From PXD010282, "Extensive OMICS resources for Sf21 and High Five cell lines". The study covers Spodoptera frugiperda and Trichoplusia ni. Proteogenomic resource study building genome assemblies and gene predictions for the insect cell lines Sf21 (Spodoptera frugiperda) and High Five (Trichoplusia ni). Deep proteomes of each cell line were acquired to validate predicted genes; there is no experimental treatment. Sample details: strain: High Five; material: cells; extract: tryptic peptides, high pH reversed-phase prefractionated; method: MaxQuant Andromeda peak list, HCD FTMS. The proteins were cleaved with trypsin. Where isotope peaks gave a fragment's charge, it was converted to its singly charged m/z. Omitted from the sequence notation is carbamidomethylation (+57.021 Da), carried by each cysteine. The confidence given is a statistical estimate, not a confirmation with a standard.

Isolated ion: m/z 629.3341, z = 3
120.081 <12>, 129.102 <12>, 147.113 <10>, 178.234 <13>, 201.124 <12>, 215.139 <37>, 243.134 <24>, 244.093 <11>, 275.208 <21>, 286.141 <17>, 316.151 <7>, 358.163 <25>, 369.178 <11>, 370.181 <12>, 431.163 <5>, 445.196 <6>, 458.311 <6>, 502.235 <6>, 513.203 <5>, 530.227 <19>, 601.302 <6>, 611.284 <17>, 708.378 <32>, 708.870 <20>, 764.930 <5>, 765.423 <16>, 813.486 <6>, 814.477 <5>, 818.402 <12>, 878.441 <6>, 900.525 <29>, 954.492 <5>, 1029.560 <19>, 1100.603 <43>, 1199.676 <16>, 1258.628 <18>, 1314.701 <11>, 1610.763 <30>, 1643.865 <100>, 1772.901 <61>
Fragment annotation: 147.113: y1 +K | 275.208: y2 +K | 813.486: y7 | 900.525: y8 +S | 1029.560: y9 +E | 1100.603: y10 +A | 1199.676: y11 +V | 1314.701: y12 +D | 708.378: y13 2+ +T | 764.930: y14 2+ +L | 1643.865: y15 +D | 1772.901: y16 +E | 243.134: b2 +IE | 358.163: b3 +D | 129.102: y1-H2O | 878.441: y16-NH3 2+ | 215.139: a2 | 286.141: int DVA | 316.151: int TDV | 445.196: int DLTD
Peptide call: IEDLTDVAESPLRGDKK (confidence 0.99)
Mods: none | Elemental formula: C80H136N22O30 | Calculated monoisotopic mass: 1884.9793 Da | Precursor error: +0.6 ppm | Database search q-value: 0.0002 | Order not shown by the fragments: P11-D15